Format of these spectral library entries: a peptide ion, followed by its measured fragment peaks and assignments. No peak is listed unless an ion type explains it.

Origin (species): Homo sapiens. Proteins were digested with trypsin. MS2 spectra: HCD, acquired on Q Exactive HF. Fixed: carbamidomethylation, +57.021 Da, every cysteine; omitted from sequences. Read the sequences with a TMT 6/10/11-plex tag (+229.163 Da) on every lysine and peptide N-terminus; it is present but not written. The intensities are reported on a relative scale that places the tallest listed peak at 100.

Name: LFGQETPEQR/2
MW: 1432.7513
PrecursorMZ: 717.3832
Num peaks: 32
112.087 5 R-17 immonium
120.081 5 F immonium
158.092 7 y1-17
175.119 31 y1
186.087 4 GQ internal
199.108 6 TP internal
227.102 14 PE internal
230.170 100 tag ion
286.151 15 y2-17
303.177 43 y2
315.259 27 a1
333.155 5 FGQ internal
343.254 32 b1
355.161 9 PEQ internal
462.327 6 a2
490.322 14 b2
512.246 17 y4-17
529.273 13 y4
547.344 11 b3
613.294 3 y5-17
630.320 17 y5
647.407 8 a4
675.402 21 b4
776.450 11 a5
804.444 27 b5
877.498 6 a6
887.482 4 b6-18
905.492 12 b6
944.442 12 y8
1091.510 19 y9
1103.595 3 a8
1131.588 4 b8
ID confidence: 0.99

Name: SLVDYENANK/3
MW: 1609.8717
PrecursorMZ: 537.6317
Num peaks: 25
136.076 64 Y immonium
158.092 4 NA-28 internal
186.087 2 NA internal
230.170 80 tag ion
265.118 2 YE-28 internal
289.207 3 a1
293.113 2 YE internal
317.202 16 b1
376.276 30 y1
402.291 7 a2
412.276 3 b2-18
430.286 30 b2
473.292 7 y2-17
490.319 26 y2
501.360 5 a3
529.355 17 b3
561.356 9 y3
644.381 100 b4
658.372 5 y4-17
675.398 7 y4
779.450 5 a5
787.413 3 y5-17
807.445 10 b5
908.493 3 a6
936.487 6 b6
ID confidence: 0.99

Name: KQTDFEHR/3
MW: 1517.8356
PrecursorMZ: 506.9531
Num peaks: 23
110.072 93 H immonium
112.087 8 R-17 immonium
120.081 8 F immonium
157.108 7 y1-18
158.092 17 y1-17
175.119 86 y1
230.170 51 tag ion
249.098 5 EH-18 internal
267.109 4 EH internal
294.167 9 y2-18
294.217 5 b1^2+
295.152 10 y2-17
312.178 64 y2
408.771 4 b3^2+
466.284 100 b4^2+
539.818 15 b5^2+
587.428 6 b1
588.289 34 y4
604.340 21 b6^2+
703.317 4 y5
804.363 7 y6
931.561 12 b4
932.422 5 y7
ID confidence: 0.99